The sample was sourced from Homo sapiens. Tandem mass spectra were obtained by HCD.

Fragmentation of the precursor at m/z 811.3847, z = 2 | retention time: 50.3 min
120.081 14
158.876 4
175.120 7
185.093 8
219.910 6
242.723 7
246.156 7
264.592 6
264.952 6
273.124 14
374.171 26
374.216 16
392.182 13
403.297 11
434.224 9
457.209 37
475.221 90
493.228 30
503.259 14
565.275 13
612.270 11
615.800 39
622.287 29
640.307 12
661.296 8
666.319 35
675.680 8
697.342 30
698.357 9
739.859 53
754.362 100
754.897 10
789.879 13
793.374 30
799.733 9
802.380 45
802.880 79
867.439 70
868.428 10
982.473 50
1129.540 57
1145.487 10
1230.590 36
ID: (+42.01)-TFTTFDLGGHEQAR (high, 99%)
Formula: C71H104N20O24; Explained intensity: 81%; Bonds covered: 12 of 13; Protein match: Small COPII coat GTPase SAR1A (SAR1A, Q9NR31); Taxon: Homo sapiens; Measured neutral mass: 1620.755 Da; Residues whose order the peaks leave open: G9-H10
Interpreted peaks: 120.081 Imm-F; 175.120 y1; 246.156 y2; 273.124 b2-H2O; 374.171 b3-H2O; 374.216 y3; 392.182 b3; 434.224 y8^2; 475.221 b4-H2O; 493.228 b4; 503.259 y4; 565.275 y10^2; 615.800 y11^2; 622.287 b5-H2O; 640.307 b5; 666.319 y12^2; 697.342 y6; 739.859 y13^2; 754.362 y7; 802.380 precursor-H2O^2; 802.880 precursor-NH3^2; 867.439 y8; 982.473 y9; 1129.540 y10; 1230.590 y11